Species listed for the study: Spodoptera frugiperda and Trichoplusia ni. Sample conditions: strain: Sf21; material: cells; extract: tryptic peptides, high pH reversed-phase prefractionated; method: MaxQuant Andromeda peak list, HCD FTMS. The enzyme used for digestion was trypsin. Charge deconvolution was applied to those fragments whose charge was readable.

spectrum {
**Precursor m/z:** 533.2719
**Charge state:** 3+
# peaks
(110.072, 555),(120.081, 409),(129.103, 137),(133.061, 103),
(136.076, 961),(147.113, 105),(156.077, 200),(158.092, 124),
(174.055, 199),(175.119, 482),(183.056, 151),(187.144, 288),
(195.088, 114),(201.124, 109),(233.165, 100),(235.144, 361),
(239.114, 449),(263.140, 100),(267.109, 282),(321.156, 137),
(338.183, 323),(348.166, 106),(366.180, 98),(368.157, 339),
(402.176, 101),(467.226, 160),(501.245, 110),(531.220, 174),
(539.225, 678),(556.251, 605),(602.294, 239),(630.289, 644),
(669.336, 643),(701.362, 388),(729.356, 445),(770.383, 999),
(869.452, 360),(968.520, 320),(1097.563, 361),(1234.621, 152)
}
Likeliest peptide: VYTHEVVTLW(diox)YR
Probability: 0.90
Mods: dioxidation on W10
Molecular formula: C75H108N18O21
Calculated monoisotopic mass: 1596.7936 Da
Observed mass: 1596.794 Da
Interpreted peaks: imm H 110.07, imm Y 136.08, y1-NH3 158.09, y1 175.12, int VT 201.12, a2 235.14, int TH 239.11, b2 263.14, int HE 267.11, y2-NH3 321.16, y2 338.18, int HEV-H2O 348.17, int HEV 366.18, int THE 368.16, int YTH 402.18, int THEV 467.23, b4 501.25, int YTHE 531.22, y3-NH3 539.23, y3 556.25, a5 602.29, b5 630.29, y4 669.34, a6 701.36, b6 729.36, y5 770.38, y6 869.45, y7 968.52, y8 1097.56, y9 1234.62